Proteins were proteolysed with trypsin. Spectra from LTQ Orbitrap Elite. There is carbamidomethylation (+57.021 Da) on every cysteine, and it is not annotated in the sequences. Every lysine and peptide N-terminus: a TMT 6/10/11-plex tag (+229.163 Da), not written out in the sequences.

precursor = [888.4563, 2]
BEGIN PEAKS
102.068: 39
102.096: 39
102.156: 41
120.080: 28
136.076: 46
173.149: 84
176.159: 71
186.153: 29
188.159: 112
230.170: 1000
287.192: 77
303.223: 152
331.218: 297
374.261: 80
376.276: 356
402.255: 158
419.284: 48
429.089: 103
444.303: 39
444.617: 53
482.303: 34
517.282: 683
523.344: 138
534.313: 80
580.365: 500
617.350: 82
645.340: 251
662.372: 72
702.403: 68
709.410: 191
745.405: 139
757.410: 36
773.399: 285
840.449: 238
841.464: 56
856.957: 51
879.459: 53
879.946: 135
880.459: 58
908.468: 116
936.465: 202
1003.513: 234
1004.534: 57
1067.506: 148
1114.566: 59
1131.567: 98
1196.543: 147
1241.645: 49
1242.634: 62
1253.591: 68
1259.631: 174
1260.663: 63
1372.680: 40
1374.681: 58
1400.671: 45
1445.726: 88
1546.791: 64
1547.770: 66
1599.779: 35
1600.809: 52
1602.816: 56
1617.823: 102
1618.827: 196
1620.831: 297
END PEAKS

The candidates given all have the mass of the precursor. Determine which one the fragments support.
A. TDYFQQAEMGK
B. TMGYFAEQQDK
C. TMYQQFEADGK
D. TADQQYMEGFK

Answer: D

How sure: 99%
Assigned peaks:
120.080 → imm F
136.076 → imm Y
230.170 → intact tag
303.223 → a1
331.218 → b1
374.261 → a2
376.276 → y1
402.255 → b2
517.282 → b3
523.344 → y2
580.365 → y3
645.340 → b4
709.410 → y4
745.405 → a5
773.399 → b5
840.449 → y5
879.946 → parent-NH3++
908.468 → a6
936.465 → b6
1003.513 → y6
1067.506 → b7
1131.567 → y7
1196.543 → b8
1259.631 → y8